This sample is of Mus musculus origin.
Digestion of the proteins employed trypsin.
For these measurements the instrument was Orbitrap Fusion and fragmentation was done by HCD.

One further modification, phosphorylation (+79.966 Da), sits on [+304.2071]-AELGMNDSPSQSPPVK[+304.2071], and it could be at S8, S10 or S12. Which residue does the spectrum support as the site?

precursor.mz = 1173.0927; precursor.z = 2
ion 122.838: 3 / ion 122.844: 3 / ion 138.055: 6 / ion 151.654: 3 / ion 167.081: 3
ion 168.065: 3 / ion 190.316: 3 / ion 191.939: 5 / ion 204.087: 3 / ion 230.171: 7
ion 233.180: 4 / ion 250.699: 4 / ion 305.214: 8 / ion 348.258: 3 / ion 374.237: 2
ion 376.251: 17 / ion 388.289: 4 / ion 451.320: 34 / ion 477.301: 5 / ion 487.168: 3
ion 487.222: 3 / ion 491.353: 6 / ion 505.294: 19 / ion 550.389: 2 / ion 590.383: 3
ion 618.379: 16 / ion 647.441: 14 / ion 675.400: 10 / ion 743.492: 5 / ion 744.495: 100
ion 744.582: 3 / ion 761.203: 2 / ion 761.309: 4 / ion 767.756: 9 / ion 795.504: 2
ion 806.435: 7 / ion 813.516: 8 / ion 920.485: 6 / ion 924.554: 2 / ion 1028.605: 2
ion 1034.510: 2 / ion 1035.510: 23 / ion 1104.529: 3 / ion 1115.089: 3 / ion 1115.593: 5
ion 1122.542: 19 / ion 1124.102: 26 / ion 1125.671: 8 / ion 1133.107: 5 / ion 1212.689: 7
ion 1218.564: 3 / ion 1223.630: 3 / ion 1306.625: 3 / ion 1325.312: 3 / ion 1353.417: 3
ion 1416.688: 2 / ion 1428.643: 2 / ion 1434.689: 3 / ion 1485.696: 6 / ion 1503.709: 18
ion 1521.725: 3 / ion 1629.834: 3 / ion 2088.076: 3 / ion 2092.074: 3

S12, not S10, is consistent with b10 at 1306.625 and b11 at 1434.689. Ion(s) b8 at 1122.542, b10 at 1306.625 and b11 at 1434.689: match for S12, no match for S8. S12 is the modified position, so the peptide reads [+304.2071]-AELGMNDSPSQS[+79.9663]PPVK[+304.2071].

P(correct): 99%
Peak labels:
305.214	tag ion
348.258	a1
376.251	b1
451.320	y1
477.301	a2
505.294	b2
550.389	y2
590.383	a3
618.379	b3
647.441	y3
675.400	b4
744.495	y4
806.435	b5
813.516	y5-H3PO4
920.485	b6
1028.605	y7-H3PO4
1035.510	b7
1104.529	b8-H2O
1122.542	b8
1124.102	parent-H3PO4(2+)
1212.689	y9-H3PO4
1223.630	y8
1306.625	b10
1416.688	b11-H2O
1434.689	b11
1503.709	b12-H3PO4
1521.725	y11-H2O
1629.834	y13-H3PO4